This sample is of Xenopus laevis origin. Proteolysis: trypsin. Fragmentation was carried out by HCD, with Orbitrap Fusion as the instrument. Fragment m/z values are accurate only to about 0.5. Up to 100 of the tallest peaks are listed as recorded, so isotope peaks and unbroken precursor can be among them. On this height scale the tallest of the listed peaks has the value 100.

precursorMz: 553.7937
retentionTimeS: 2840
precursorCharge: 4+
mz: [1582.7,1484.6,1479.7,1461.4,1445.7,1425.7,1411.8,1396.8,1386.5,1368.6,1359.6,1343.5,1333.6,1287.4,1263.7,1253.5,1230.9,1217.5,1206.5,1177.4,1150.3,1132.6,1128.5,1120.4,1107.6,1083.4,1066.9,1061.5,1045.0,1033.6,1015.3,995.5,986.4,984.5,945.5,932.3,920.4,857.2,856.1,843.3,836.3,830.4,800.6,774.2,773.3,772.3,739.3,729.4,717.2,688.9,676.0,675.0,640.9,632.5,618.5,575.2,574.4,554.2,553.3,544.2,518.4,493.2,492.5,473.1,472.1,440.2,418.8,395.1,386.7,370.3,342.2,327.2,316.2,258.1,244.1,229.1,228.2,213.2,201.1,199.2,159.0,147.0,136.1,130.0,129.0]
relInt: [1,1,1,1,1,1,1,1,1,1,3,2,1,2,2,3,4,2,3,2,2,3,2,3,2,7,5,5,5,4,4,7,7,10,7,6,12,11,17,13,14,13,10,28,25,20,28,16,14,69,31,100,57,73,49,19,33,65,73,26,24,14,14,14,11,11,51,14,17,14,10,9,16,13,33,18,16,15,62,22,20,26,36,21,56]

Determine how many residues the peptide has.
Length: 19 residues.

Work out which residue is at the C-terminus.
That is lysine (K).

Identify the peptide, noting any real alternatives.
1. QVTKIYCETTEKASEIIQK [99%]

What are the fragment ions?
129.0 y1-H2O, 136.1 imm Y, 147.0 y1, 228.2 b2, 229.1 b4^2, 258.1 y2-NH3, 370.3 y3-H2O, 395.1 y7^2, 418.8 b7^2, 440.2 b4-NH3, 688.9 y12^2, 717.2 y6, 836.3 b7, 984.5 y17-NH3^2 or y17-H2O^2, 1128.5 y10-H2O, 1359.6 y12-NH3, 1479.7 y13

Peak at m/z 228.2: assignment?
The signal at m/z 228.2 is annotated b2: the first 2 residues (QV), charge 1+.

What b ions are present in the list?
b2, b4 and b7.

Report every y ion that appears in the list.
y1, y6, y7, y12 and y13.

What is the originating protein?
SGNH hydrolase-type esterase domain-containing protein (XELAEV_18020322mg, A0A974D710), residues 18 to 36.